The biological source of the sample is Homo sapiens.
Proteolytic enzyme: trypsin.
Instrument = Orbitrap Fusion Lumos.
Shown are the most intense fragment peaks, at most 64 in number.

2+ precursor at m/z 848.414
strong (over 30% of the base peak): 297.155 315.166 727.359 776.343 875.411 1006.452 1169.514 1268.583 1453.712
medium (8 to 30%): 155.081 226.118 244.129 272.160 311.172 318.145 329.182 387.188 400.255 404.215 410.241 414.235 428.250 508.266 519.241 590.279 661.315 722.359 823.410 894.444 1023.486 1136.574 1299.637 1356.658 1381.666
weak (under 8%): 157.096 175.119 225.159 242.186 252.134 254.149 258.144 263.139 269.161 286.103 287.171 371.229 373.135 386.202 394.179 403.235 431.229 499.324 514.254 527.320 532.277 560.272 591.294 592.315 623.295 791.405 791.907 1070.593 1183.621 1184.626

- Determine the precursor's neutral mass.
  1694.813 Da, found by subtracting 1.00728 from the m/z and multiplying the difference by 2.

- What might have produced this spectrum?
  GVSAIVYMVDAADQEK (99%)

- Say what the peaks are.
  {"157.096": "b2", "226.118": "b3-H2O", "244.129": "b3", "254.149": "int. SAI-H2O", "258.144": "y2-H2O", "263.139": "int. VY", "272.160": "int. SAI", "287.171": "a4", "297.155": "b4-H2O", "315.166": "b4", "371.229": "int. VSAI", "373.135": "int. DQE", "386.202": "y3-H2O", "387.188": "y3-NH3", "394.179": "int. VYM", "400.255": "a5", "404.215": "y3", "410.241": "b5-H2O", "428.250": "b5", "499.324": "a6", "519.241": "y4", "527.320": "b6", "590.279": "y5", "661.315": "y6", "776.343": "y7", "875.411": "y8", "1006.452": "y9", "1169.514": "y10", "1268.583": "y11", "1381.666": "y12"}
Probably co-isolated: LKPGYLEATVDWFR (2+), giving y1 175.119, b2 242.186, y3 508.266, y4 623.295, y5 722.359, y6 823.410, y7 894.444, y8 1023.486, y9 1136.574, y10 1299.637, y11 1356.658, y12 1453.712